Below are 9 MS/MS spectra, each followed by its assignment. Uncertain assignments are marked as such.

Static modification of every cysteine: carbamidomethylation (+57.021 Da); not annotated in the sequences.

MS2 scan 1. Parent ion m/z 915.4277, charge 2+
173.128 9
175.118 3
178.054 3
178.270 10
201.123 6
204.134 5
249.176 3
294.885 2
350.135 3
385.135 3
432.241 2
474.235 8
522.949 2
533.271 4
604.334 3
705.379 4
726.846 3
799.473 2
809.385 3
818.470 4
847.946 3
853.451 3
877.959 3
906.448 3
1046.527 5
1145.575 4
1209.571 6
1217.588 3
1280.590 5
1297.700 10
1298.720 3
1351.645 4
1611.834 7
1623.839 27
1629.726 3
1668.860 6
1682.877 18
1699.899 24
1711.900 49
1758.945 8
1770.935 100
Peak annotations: a2 (173.128), b2 (201.123), y2 (204.134), y4 (432.241), y6 (604.334), y7 (705.379), y8 (818.470), y11-CH4SO (1145.575), y11 (1209.571), y12 (1280.590), y13 (1351.645), y15 (1629.726)
ID: TVYDAADM(+15.99)ELTATDIGK
Match probability: 90%

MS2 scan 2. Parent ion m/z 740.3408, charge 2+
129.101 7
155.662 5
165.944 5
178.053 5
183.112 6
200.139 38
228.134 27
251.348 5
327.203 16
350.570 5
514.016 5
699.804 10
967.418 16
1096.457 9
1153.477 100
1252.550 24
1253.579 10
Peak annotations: a2 (200.139), b2 (228.134), b3 (327.203), y8 (967.418), y9 (1096.457), y10 (1153.477), y11 (1252.550)
ID: NLVGETNEETSMR
Match probability: 90%

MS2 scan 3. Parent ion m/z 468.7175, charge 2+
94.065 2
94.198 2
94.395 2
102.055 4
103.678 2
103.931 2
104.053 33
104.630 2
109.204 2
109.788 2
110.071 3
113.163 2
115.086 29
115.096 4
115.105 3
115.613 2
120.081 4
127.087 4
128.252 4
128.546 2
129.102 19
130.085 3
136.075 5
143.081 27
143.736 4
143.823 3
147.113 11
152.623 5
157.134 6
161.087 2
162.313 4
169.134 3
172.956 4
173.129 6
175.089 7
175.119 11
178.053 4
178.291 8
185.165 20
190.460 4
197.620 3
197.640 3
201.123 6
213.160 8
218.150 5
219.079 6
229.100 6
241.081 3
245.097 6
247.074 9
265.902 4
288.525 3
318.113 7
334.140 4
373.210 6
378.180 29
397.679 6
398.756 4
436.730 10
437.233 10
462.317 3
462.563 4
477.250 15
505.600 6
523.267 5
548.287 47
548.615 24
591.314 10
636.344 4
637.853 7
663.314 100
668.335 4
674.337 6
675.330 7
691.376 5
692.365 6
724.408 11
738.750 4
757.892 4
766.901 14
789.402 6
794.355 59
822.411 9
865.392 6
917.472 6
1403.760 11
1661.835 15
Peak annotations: immonium M (104.053), a2 (115.086), y1-H2O (129.102), y1-NH3 (130.085), b2 (143.081), y1 (147.113), y2-NH3 (201.123), y2 (218.150), MD-CO internal (219.079), MD internal (247.074), AMD internal (318.113), y3 (378.180), y7^2+ (397.679), y4 (477.250), y5 (548.287), y6 (663.314), y7 (794.355), y8 (865.392)
ID: AAMDAVCAK
Match probability: 99%

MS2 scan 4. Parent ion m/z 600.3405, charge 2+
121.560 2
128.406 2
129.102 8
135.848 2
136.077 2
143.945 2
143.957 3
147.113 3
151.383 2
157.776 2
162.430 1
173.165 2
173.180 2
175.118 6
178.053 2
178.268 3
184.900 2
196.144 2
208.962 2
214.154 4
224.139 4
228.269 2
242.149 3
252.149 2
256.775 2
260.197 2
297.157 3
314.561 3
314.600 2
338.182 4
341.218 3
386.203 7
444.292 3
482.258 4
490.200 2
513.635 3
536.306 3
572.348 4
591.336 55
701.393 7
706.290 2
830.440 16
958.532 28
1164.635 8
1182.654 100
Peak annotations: y1 (175.118), a2 (214.154), b2-H2O (224.139), b2 (242.149), y4 (444.292), b4-NH3 (482.258), y9^2+ (536.306), y5 (572.348), prec-H2O^2+ (591.336), y6 (701.393), y7 (830.440), y8 (958.532)
ID: QLKEEQGLVR
Match probability: 99%

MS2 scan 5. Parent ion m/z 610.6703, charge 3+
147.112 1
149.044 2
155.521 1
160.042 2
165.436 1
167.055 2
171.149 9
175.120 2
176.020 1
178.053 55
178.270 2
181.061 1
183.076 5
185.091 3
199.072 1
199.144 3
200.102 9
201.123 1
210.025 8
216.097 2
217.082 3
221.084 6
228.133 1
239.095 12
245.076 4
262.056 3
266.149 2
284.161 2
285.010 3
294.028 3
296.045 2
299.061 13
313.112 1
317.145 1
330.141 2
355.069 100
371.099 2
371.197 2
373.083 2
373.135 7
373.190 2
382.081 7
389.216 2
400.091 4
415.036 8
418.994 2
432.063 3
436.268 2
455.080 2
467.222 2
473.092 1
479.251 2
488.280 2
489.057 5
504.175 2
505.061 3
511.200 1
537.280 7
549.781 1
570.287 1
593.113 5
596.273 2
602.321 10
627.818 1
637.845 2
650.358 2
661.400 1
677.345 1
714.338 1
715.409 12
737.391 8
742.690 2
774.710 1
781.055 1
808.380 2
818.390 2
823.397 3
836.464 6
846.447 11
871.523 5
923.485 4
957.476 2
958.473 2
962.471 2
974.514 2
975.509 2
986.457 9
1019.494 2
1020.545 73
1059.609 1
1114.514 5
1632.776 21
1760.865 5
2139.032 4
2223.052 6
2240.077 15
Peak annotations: y1 (147.112), b3-NH3 (313.112), b3 (330.141), y8^2+ (436.268), y12^2+ (637.845), y6 (661.400), y8 (871.523), y10 (1059.609)
ID: NSQLLSQSTPLTTKPSK
Match probability: 90%

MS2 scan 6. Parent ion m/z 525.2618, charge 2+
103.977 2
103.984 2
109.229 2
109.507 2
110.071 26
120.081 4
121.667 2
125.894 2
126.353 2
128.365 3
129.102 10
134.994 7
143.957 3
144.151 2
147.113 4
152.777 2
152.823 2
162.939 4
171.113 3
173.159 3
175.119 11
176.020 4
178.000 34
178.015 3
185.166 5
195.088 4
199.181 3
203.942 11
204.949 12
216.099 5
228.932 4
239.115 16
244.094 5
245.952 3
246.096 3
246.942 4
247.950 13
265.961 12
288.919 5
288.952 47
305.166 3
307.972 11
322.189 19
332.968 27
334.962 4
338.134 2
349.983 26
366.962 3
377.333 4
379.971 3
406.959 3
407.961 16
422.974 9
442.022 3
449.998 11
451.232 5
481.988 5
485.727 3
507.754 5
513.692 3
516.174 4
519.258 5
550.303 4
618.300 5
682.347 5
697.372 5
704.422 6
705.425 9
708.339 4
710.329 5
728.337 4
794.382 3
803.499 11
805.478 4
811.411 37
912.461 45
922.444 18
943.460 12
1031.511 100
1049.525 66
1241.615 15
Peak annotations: immonium H (110.071), immonium F (120.081), y1 (175.119), b2 (239.115), y2-NH3 (305.166), y2 (322.189), y3 (451.232), y4 (550.303), y5 (697.372), b6-H2O (710.329), b6 (728.337), y6-NH3 (794.382), y6 (811.411), y7 (912.461), prec (1049.525)
ID: HTNFVEFR
Match probability: 99%

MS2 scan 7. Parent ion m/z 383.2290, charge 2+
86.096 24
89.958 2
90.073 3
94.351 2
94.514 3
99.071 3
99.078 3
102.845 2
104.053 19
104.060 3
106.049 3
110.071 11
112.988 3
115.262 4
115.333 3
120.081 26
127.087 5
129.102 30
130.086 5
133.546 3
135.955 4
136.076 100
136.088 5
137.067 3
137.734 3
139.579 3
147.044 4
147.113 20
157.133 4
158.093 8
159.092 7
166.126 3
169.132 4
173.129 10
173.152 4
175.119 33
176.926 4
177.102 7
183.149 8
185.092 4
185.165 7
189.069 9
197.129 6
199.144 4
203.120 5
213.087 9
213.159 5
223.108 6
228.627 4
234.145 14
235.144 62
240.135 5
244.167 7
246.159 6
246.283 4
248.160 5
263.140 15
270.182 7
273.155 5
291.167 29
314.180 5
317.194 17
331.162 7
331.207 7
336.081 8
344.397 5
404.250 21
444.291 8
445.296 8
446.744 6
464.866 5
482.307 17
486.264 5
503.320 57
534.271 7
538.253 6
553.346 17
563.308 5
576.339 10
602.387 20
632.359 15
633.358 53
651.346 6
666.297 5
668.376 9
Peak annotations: immonium L/I (86.096), y1-H2O (129.102), y1-NH3 (130.086), immonium Y (136.076), y1 (147.113), y2 (234.145), a2 (235.144), b2 (263.140), VLG internal (270.182), y3-H2O (273.155), y3 (291.167), y4 (404.250), y5 (503.320), y6 (602.387)
ID: YVVLGSK
Match probability: 99%

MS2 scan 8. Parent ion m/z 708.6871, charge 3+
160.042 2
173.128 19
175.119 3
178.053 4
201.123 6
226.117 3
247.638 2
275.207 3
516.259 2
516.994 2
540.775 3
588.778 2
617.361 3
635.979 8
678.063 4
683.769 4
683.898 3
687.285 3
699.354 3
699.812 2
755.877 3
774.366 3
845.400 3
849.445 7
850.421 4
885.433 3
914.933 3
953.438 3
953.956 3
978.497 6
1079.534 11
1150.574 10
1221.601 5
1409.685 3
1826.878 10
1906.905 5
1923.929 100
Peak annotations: a2 (173.128), b2 (201.123), PGA internal (226.117), y2 (275.207), y5 (617.361), y14^2+ (755.877), y7 (849.445), y17^2+ (885.433), y19-NH3^2+ (953.956), y8 (978.497), y9 (1079.534), y10 (1150.574), y11 (1221.601), y13 (1409.685), y18 (1826.878), y19-NH3 (1906.905), y19 (1923.929)
ID: TVPGASTTSTAATETMENVKK
Match probability: 99%

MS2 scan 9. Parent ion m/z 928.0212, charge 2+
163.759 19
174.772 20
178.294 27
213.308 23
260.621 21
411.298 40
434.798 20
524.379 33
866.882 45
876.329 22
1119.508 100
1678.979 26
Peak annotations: b4 (411.298), b5 (524.379), y11 (1119.508)
ID: ALLLLLVGGVDQSPQGM(+15.99)K
Match probability: 60%

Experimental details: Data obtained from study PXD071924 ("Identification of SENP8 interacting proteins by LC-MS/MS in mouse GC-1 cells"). Material from Mus musculus was analysed. Protein cleavage by trypsin. Spectrometer: Orbitrap Fusion Lumos. Fragment m/z values are singly charged equivalents where a charge could be assigned, and as recorded otherwise.